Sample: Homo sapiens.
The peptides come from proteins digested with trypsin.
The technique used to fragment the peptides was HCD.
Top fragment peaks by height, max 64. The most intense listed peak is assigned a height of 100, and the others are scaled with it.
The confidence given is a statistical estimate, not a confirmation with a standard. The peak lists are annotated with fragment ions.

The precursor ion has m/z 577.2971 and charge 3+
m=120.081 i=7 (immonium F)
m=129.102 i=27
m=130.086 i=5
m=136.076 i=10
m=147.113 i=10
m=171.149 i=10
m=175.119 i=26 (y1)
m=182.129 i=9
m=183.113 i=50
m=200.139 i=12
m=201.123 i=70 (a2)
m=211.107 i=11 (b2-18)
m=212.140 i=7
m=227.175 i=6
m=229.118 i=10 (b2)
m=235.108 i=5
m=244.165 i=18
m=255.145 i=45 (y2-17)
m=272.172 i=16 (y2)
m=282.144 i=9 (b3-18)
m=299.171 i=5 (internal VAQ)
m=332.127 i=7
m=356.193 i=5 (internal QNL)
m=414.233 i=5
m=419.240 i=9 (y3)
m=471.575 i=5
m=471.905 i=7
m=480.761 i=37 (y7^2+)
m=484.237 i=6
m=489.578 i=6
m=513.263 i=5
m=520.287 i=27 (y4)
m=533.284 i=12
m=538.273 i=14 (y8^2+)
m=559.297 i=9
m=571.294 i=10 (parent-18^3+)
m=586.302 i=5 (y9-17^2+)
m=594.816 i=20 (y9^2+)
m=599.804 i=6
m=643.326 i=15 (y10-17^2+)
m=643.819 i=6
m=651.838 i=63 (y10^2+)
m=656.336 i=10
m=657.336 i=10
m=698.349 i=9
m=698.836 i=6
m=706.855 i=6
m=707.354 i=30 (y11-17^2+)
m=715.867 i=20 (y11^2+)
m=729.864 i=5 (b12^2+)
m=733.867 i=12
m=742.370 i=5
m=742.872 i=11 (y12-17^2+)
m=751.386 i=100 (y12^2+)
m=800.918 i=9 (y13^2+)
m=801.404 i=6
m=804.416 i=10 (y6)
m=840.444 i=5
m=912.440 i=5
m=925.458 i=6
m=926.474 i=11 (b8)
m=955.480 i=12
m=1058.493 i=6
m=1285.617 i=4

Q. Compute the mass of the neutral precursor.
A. 1728.869 Da = 3 × (m/z − 1.00728).

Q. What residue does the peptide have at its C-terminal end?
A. It is arginine (R).

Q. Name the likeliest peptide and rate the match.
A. Q(deam)VAQNLDRFHTFPR
Match probability: 0.98